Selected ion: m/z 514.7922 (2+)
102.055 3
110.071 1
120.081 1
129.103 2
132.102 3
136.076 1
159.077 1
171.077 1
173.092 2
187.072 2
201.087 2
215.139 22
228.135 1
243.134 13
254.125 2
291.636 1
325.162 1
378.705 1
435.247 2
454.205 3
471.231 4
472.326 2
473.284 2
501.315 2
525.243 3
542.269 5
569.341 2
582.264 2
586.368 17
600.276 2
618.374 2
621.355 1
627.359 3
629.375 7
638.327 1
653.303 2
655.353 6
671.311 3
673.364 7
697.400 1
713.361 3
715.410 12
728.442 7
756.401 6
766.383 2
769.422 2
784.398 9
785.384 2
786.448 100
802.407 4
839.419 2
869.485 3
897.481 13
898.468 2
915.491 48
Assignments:
y1: 132.102
y4: 472.326
y5: 586.368
y6: 715.410
y7: 786.448
y8: 915.491
b2: 243.134
b6: 713.361
b7: 784.398
b8: 897.481
y5-NH3: 569.341
y6-H2O: 697.400
y7-NH3: 769.422
y8-NH3: 898.468
b7-H2O: 766.383
a2: 215.139
a7: 756.401
a8: 869.485
int(EA-CO): 173.092
int(EA): 201.087
int(AENR): 471.231
Imm-E: 102.055
Best hit: IEAENRALI, probability 0.99
Molecular formula: C44H77N13O15
Calculated monoisotopic mass: 1027.5662 Da
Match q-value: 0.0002
Neutral mass: 1027.570 Da
Stretches of unproven order: none

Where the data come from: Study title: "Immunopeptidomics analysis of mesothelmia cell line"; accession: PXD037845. The sample is from Homo sapiens. Prep note: protease digestion skipped. For these measurements the instrument was Orbitrap Fusion.